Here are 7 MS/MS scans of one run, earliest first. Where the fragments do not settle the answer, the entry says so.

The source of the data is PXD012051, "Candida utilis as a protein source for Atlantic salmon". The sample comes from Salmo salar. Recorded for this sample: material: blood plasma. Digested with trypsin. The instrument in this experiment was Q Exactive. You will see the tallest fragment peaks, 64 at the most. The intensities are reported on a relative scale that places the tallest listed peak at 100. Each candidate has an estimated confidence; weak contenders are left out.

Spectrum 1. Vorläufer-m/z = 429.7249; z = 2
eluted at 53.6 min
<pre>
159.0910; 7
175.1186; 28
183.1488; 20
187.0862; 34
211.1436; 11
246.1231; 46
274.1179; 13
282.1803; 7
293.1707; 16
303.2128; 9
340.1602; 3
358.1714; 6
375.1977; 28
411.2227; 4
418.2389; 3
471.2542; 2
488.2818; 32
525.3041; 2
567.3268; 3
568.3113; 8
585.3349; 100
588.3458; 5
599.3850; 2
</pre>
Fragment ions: 159.0910 = immonium W | 175.1186 = y1+ | 183.1488 = internal-PL-CO | 211.1436 = internal-PL | 246.1231 = a2+ | 274.1179 = b2+ | 282.1803 = internal-PLA | 293.1707 = y5++ | 358.1714 = y3-NH3+ | 375.1977 = y3+ | 411.2227 = internal-PLAE | 471.2542 = y4-NH3+ | 488.2818 = y4+ | 567.3268 = y5-H2O+ | 568.3113 = y5-NH3+ | 585.3349 = y5+
ID: SWPLAER
Certainty: 98%
PTMs: none; Explained intensity: 85%; Measured neutral mass: 857.435 Da; Residues whose order the peaks leave open: S1-W2, A5-E6

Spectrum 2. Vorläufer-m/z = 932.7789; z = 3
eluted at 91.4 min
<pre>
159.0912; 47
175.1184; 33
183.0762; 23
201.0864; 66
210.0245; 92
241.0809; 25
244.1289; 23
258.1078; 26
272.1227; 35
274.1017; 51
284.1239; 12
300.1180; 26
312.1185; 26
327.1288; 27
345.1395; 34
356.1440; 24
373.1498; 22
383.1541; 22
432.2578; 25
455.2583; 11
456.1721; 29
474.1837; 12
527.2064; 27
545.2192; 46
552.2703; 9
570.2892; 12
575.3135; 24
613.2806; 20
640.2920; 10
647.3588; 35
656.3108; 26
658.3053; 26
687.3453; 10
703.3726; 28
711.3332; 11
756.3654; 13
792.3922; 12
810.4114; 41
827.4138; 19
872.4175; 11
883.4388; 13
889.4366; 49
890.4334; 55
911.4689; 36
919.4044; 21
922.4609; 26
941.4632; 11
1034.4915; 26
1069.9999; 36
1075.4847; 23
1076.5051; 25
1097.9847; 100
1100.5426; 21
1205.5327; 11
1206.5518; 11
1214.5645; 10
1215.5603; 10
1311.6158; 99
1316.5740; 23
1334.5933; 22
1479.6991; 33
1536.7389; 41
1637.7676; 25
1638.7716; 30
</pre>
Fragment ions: 159.0912 = immonium W | 183.0762 = internal-EA-H2O | 201.0864 = internal-EA | 244.1289 = internal-DK | 258.1078 = internal-GEA | 272.1227 = internal-AEA | 274.1017 = b3+ | 284.1239 = internal-APD | 300.1180 = internal-PDS | 327.1288 = b4-H2O+ | 345.1395 = b4+ | 373.1498 = internal-AWD | 432.2578 = y3+ | 456.1721 = b5-H2O+ | 474.1837 = b5+ | 527.2064 = b6-H2O+ | 545.2192 = b6+ | 640.2920 = b7-H2O+ | 647.3588 = y5+ | 656.3108 = y11++ | 658.3053 = b7+ | 711.3332 = b8-H2O+ | 792.3922 = y6-H2O+ | 810.4114 = y6+ | 883.4388 = y16++ | 911.4689 = y7+ | 1214.5645 = y10+ | 1215.5603 = y10+ isotope | 1311.6158 = y11+ | 1316.5740 = b25-NH3++ | 1479.6991 = y13+ | 1536.7389 = y14+ | 1637.7676 = y15+ | 1638.7716 = y15+ isotope
ID: SGEAEALAWDKTGPAPDSTTYTNWVK isolated at M+1
Certainty: 99%
PTMs: none; Explained intensity: 55%; From protein: Complement component C6 (CO6, C0H9G0); Location: 453-478; Measured neutral mass: 2795.315 Da (M+1 peak); Residues whose order the peaks leave open: S1-E3, A8-D10, P14-A15, D17-T19, T22-N23, W24-K26

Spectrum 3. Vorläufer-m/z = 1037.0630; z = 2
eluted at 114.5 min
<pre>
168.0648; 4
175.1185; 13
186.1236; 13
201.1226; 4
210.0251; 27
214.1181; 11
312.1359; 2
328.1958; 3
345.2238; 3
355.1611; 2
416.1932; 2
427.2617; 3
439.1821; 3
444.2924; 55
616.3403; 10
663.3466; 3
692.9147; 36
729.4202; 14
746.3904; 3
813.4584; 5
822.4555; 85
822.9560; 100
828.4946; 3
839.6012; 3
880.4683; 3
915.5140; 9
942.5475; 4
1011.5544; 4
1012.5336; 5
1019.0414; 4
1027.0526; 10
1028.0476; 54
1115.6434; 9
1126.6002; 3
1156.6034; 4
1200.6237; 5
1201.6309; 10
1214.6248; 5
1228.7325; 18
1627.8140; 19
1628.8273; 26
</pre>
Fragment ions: 175.1185 = y1+ | 186.1236 = a2+ | 201.1226 = internal-IS | 214.1181 = b2+ | 328.1958 = y3-NH3+ | 345.2238 = y3+ | 427.2617 = y4-NH3+ | 444.2924 = y4+ | 616.3403 = y6+ | 663.3466 = b13-NH3++ | 692.9147 = y13++ | 729.4202 = y7+ | 813.4584 = y16-H2O++ | 822.4555 = y16++ | 822.9560 = y16++ isotope | 828.4946 = y8+ | 915.5140 = y9+ | 1027.0526 = precursor-H2O++ | 1115.6434 = y11+ | 1156.6034 = b11+ | 1228.7325 = y12+ | 1627.8140 = b16+ | 1628.8273 = b16+ isotope
ID: NVVDGSDRISLSVLGDVLGR isolated at M+2
Certainty: 99%
PTMs: none; Explained intensity: 76%; From protein: Alpha-2-macroglobulin isoform X1 (LOC106612536, A0ABM3FAW8); Location: 956-975; Measured neutral mass: 2072.111 Da (M+2 peak); Residues whose order the peaks leave open: N1-V2, V3-D4, G5-D7, S10-L11, G15-D16, L18-G19

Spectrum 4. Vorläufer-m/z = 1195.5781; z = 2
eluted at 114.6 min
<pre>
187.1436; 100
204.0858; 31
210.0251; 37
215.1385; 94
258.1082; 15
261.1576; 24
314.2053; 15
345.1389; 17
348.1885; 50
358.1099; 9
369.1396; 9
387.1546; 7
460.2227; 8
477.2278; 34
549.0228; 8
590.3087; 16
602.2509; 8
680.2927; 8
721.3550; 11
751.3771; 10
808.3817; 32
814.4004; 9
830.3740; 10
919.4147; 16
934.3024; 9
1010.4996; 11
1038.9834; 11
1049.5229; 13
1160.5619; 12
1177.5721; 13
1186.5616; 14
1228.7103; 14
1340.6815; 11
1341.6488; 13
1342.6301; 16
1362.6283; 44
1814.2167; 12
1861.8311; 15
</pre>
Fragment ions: 187.1436 = a2+ | 215.1385 = b2+ | 258.1082 = internal-EQ | 261.1576 = y2+ | 314.2053 = b3+ | 348.1885 = y3+ | 460.2227 = internal-LQSM | 477.2278 = y4+ | 590.3087 = y5+ | 721.3550 = y6+ | 808.3817 = y7+ | 919.4147 = b8-H2O+ | 1038.9834 = y17++ | 1049.5229 = y9+ | 1160.5619 = y10-NH3+ | 1177.5721 = y10+ | 1186.5616 = precursor-H2O++ | 1341.6488 = b11+ | 1861.8311 = y15+
ID: TIVSQEEQIYQLQSMLESNK + a sodium ion in place of a proton (+21.982 Da) (site open)
Certainty: 90%
From protein: Fibrinogen gamma chain (fgg, A0A1S3RF10); Location: 118-137; Measured neutral mass: 2389.142 Da

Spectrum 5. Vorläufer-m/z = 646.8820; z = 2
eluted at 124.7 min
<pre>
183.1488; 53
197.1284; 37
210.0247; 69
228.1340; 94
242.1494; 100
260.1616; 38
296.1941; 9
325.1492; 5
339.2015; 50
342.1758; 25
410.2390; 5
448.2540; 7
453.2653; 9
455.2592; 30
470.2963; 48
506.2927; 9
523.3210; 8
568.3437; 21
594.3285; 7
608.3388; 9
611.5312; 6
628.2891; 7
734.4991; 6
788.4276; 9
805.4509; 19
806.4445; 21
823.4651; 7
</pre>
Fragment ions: 228.1340 = b2+ | 242.1494 = y2-H2O+ | 260.1616 = y2+ | 339.2015 = internal-PIQ | 342.1758 = internal-NLN | 453.2653 = y4-NH3+ | 455.2592 = b4+ | 470.2963 = y4+ | 568.3437 = b5+ | 608.3388 = b6-NH3+ | 805.4509 = b8-H2O+ | 806.4445 = b8-NH3+ | 823.4651 = b8+
ID: INLNLGPTPIQI
Certainty: 90%
PTMs: none; Explained intensity: 66%; Measured neutral mass: 1291.749 Da; Termini: one end was not made by the enzyme; Residues whose order the peaks leave open: I1-N2, L3-N4, G6-T8, P9-I10, Q11-I12

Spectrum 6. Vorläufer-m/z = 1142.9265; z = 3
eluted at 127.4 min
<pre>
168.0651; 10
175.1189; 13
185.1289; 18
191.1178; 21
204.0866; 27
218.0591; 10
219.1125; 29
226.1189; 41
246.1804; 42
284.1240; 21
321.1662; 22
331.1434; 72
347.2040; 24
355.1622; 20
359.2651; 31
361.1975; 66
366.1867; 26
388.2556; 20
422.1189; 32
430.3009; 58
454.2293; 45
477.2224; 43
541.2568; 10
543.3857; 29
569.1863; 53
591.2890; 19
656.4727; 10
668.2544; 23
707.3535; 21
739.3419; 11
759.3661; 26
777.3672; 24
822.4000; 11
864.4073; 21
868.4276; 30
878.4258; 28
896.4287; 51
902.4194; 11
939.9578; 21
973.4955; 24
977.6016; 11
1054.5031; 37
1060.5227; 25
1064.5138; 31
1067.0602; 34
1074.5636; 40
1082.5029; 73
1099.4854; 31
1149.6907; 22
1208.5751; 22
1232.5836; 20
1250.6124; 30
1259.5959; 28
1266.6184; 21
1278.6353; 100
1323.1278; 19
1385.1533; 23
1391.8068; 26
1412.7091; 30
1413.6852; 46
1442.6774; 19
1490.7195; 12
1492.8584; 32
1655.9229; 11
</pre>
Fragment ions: 191.1178 = a2+ | 219.1125 = b2+ | 226.1189 = internal-PAG | 246.1804 = y2+ | 359.2651 = y3+ | 430.3009 = y4+ | 454.2293 = internal-PQLD | 543.3857 = y5+ | 591.2890 = internal-PQLDH | 656.4727 = y6+ | 759.3661 = b7+ | 777.3672 = internal-PQLDHW | 868.4276 = a8+ | 896.4287 = b8+ | 977.6016 = y9+ | 1054.5031 = a9+ | 1082.5029 = b9+ | 1149.6907 = y11+ | 1259.5959 = b23-NH3++ | 1278.6353 = b11+ | 1385.1533 = b25++ | 1391.8068 = y13+ | 1492.8584 = y14+ | 1655.9229 = y15+
ID: FASPQLDHWPVPAGHQ(+0.98)YTLEATSYALLALVK isolated at M+2
Certainty: 65%
Runners-up: FASPQLDHWPVPAGHQYTLEATSYALLALVK isolated at M+3 (confidence 25%)
From protein: Complement C3 (LOC106605128, A0ABM3ETF7); Location: 1211-1241; Measured neutral mass: 3425.758 Da (M+2 peak)

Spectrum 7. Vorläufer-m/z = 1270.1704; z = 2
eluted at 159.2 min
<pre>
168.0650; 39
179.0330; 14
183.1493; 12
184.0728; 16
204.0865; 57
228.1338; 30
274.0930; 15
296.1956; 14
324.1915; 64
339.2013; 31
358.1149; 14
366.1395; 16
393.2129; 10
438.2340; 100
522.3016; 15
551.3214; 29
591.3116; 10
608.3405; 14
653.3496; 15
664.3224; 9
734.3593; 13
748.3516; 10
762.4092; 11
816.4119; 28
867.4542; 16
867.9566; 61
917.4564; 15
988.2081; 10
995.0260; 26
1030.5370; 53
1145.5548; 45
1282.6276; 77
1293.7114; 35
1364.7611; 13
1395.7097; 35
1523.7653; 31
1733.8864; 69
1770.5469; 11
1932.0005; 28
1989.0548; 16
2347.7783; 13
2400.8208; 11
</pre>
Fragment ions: 228.1338 = b2+ | 324.1915 = b3-NH3+ | 339.2013 = internal-PIQ | 438.2340 = b4+ | 522.3016 = y4+ | 551.3214 = b5+ | 591.3116 = b6-NH3+ | 608.3405 = b6+ | 653.3496 = y5+ | 816.4119 = y6+ | 867.4542 = y14++ | 917.4564 = y7+ | 995.0260 = y17++ | 1030.5370 = y8+ | 1145.5548 = y9+ | 1282.6276 = y10+ | 1395.7097 = y11+ | 1523.7653 = y12+ | 1733.8864 = y14+ | 1932.0005 = y16+ | 1989.0548 = y17+
ID: INLN(-17.03)LGPTPIQIHDLTYMFLSR
Certainty: 35%
Runners-up: IN(-17.03)LNLGPTPIQIHDLTYMFLSR (confidence 20%)
Measured neutral mass: 2538.326 Da